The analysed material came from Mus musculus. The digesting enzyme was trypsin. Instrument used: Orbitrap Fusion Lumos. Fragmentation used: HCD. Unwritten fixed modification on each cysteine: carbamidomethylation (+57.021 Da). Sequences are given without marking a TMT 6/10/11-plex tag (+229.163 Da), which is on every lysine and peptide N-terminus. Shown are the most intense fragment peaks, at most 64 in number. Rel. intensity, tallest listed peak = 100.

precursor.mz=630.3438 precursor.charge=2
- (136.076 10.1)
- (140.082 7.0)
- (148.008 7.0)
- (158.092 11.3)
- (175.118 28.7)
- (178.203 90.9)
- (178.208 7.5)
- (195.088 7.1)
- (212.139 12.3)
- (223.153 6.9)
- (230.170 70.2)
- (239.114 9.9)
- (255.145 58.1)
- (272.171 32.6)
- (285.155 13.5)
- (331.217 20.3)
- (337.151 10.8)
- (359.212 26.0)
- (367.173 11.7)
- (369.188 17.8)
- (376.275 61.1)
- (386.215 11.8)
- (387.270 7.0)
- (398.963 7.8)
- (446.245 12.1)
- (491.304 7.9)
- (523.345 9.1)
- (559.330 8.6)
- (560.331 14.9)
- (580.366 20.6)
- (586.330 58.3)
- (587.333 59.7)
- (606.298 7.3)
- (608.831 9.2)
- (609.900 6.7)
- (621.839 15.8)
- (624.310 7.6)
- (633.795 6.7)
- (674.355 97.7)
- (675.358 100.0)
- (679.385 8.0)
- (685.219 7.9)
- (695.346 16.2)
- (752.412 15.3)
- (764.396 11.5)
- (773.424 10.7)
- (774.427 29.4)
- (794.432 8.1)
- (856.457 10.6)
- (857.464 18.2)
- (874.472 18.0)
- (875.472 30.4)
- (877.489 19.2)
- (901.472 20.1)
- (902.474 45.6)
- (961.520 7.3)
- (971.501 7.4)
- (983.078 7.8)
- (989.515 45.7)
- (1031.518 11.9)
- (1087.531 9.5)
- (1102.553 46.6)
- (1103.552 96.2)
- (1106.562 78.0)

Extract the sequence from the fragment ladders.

The precursor at m/z 630.3438, charge 2+, has a neutral mass of 1258.673 Da.

y ladder from the C-terminus, baseline water + proton = 19.018:
y1 175.118: +156.100 = R
y2 272.171: +97.053 = P
y3 386.215: +114.044 = N
y5 586.330: +200.115 = a gap, perhaps L/I + S, or T + V
y? 901.472: +315.142 = an unassigned stretch
Between the last y ion and the whole peptide (MH+): 358.21 = E with the terminal +229.16

Series: b; read from: N-terminus; start: a proton (1.007):
b1 359.212: +358.205 = E with the terminal +229.16
b2 446.245: +87.033 = S
b3 559.330: +113.085 = L/I
b4 674.355: +115.025 = D
b5 773.424: +99.069 = V
b6 874.472: +101.048 = T
Taking water and the last b ion from MH+ leaves 367.20 = an unassigned stretch

So the match is ESLDVTNPR, and its mass works out to 1258.672 Da. The mass differences alone cannot distinguish L from I.

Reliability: 99%
Assigned peaks:
158.092  y1-NH3
175.118  y1
230.170  whole tag
255.145  y2-NH3
272.171  y2
285.155  y5-NH3++
331.217  a1
359.212  b1
369.188  y3-NH3
386.215  y3
446.245  b2
559.330  b3
586.330  y5
674.355  b4
773.424  b5
856.457  b6-H2O
874.472  b6
901.472  y8